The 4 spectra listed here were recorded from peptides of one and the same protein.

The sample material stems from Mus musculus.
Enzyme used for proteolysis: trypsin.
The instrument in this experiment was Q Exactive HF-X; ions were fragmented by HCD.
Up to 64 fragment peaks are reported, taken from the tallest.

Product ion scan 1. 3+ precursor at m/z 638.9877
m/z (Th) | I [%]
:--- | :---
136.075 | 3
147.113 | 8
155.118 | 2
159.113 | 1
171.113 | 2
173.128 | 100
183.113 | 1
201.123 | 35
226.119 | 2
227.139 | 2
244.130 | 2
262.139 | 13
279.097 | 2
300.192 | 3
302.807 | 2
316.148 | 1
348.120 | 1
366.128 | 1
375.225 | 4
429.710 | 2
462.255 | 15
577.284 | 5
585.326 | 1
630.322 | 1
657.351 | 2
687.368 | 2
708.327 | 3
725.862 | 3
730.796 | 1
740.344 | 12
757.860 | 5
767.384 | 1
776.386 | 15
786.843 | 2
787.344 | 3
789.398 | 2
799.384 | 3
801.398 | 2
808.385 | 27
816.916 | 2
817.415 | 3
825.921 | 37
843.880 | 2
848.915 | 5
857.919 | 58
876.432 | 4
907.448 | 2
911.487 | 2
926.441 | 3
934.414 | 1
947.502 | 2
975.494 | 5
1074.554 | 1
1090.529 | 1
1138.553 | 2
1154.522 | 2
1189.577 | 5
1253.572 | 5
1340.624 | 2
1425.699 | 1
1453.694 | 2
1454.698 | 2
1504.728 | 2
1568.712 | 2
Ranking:
* TVVTVREGM[+15.9949]SVYDSLDK (0.99)
Annotation:
mz,ion
136.075,immonium Y
147.113,y1+
173.128,a2+
183.113,b2-H2O+
201.123,b2+
244.130,y2-H2O+
262.139,y2+
279.097,int YD
300.192,b3+
316.148,int DSL
348.120,int YDS-H2O
366.128,int YDS
375.225,y3+
462.255,y4+
577.284,y5+
708.327,y12++
725.862,y13-CH4SO++
740.344,y6+
757.860,y13++
776.386,y14-CH4SO++
799.384,y14-H2O++
808.385,y14++
825.921,y15-CH4SO++
848.915,y15-H2O++
857.919,y15++
907.448,y16++
926.441,y8+
1425.699,a13+
1453.694,b13+
1454.698,b13+ M+1

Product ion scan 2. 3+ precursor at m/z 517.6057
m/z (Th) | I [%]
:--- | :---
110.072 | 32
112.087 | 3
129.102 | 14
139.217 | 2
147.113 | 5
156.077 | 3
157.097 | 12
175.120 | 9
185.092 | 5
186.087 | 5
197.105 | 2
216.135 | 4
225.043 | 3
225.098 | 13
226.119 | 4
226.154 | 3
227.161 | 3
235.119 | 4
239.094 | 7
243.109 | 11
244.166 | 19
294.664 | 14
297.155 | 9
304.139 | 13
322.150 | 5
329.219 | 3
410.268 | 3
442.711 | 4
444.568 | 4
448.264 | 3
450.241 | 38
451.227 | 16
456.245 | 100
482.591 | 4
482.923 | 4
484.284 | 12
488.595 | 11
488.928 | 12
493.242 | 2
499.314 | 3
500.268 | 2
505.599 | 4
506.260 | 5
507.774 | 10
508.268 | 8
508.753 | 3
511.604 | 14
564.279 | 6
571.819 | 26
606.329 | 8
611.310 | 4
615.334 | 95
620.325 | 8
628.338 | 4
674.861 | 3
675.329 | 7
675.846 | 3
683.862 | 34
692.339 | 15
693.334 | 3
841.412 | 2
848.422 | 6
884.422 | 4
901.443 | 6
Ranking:
* SPHSKLPSEQRER (0.99)
Annotation:
mz,ion
110.072,immonium H
112.087,immonium R-NH3
157.097,a2+
175.120,y1+
185.092,b2+
197.105,int HS-CO
216.135,int SK
225.098,int HS
235.119,int PH
294.664,y4++
304.139,b3-H2O+
322.150,b3+
329.219,int SKL
442.711,y7-NH3++
451.227,y7++
456.245,y11+++
488.595,y12+++
488.928,y12+++ M+1
507.774,y8++
511.604,parent-H2O+++
571.819,y9++
606.329,y10-H2O++
615.334,y10++
674.861,y11-H2O++
683.862,y11++
884.422,y7-NH3+
901.443,y7+
Probably co-isolated: ANGVQAQM[+15.9949]AK (2+), giving y1+ 147.113, b2+ 186.087, b3+ 243.109, y4+ 493.242, y5+ 564.279, y6+ 692.339

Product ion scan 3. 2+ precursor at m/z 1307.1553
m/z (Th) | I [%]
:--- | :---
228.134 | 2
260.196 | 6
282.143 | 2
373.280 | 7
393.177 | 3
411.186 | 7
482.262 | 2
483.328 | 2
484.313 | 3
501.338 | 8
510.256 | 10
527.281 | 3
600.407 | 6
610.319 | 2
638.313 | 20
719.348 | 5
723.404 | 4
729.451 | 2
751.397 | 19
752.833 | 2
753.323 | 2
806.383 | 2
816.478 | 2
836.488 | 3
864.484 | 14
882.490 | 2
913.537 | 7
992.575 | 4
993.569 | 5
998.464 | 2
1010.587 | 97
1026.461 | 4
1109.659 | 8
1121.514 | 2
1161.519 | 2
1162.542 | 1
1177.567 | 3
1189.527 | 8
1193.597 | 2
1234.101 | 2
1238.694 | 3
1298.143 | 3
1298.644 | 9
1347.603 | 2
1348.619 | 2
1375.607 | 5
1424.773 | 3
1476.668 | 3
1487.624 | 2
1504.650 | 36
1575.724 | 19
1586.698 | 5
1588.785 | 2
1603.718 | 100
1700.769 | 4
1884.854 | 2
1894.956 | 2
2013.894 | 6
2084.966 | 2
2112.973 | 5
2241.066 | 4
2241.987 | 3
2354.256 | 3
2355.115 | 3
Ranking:
* NLGYRDSGYYWEVPPSEVQLLK (0.99)
Annotation:
mz,ion
228.134,b2+
260.196,y2+
282.143,int PPS
373.280,y3+
411.186,int PPSE
483.328,y4-H2O+
484.313,y4-NH3+
501.338,y4+
510.256,int PPSEV
600.407,y5+
638.313,int PPSEVQ
719.348,b6+
729.451,y6+
752.833,b12++
806.383,b7+
816.478,y7+
913.537,y8+
992.575,y9-H2O+
993.569,y9-NH3+
998.464,a9+
1010.587,y9+
1026.461,b9+
1109.659,y10+
1177.567,b20++
1189.527,b10+
1193.597,y20++
1234.101,b21++
1238.694,y11+
1298.143,parent-H2O++
1298.644,parent-NH3++
1347.603,a11+
1375.607,b11+
1424.773,y12+
1487.624,b12-NH3+
1504.650,b12+
1575.724,a13+
1586.698,b13-NH3+
1603.718,b13+
1700.769,b14+
1884.854,b16+
1894.956,y16+
2013.894,b17+
2084.966,a18+
2112.973,b18+

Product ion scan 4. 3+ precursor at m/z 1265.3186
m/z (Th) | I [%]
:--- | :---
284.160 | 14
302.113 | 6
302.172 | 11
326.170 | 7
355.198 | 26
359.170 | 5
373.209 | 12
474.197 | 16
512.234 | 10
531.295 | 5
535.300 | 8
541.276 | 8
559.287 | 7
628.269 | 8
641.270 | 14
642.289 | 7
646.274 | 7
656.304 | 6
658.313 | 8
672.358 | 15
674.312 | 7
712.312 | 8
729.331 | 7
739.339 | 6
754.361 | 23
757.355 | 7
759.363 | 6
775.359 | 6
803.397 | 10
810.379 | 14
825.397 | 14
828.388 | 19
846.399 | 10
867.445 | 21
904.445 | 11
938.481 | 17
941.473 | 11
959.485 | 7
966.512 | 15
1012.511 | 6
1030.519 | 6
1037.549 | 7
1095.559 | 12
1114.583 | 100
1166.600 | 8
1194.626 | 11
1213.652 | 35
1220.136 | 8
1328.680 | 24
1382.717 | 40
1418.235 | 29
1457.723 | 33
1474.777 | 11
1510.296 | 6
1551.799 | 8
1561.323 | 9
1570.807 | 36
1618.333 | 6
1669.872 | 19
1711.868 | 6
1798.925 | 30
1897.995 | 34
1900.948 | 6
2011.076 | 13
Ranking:
* TVTAWDTAIAPLDGEELIVEVLEDVPLTMHNFVR (0.99)
Annotation:
mz,ion
284.160,b3-H2O+
302.113,int WD
302.172,b3+
326.170,int PLD
355.198,b4-H2O+
359.170,int TAW
373.209,b4+
474.197,int TAWD
512.234,int PLDGE
531.295,a5+
535.300,y4+
541.276,b5-H2O+
559.287,b5+
656.304,b6-H2O+
672.358,y5+
674.312,b6+
757.355,b7-H2O+
775.359,b7+
803.397,y6+
828.388,b8-H2O+
846.399,b8+
904.445,y7+
941.473,b9-H2O+
959.485,b9+
1012.511,b10-H2O+
1030.519,b10+
1114.583,y9+
1213.652,y10+
1220.136,y21++
1328.680,y11+
1382.717,y24++
1418.235,y25++
1457.723,y12+
1474.777,y26++
1510.296,y27++
1570.807,y13+
1618.333,y29++
1669.872,y14+
1798.925,y15+
1897.995,y16+
2011.076,y17+

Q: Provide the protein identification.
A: Serine/threonine-protein kinase A-Raf (Araf, P04627).

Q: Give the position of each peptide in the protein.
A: TVVTVREGMSVYDSLDK (31-47), TVTAWDTAIAPLDGEELIVEVLEDVPLTMHNFVR (70-103), SPHSKLPSEQRER (267-279), NLGYRDSGYYWEVPPSEVQLLK (291-312).

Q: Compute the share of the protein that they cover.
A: Of 604 residues, they cover 86 (14%).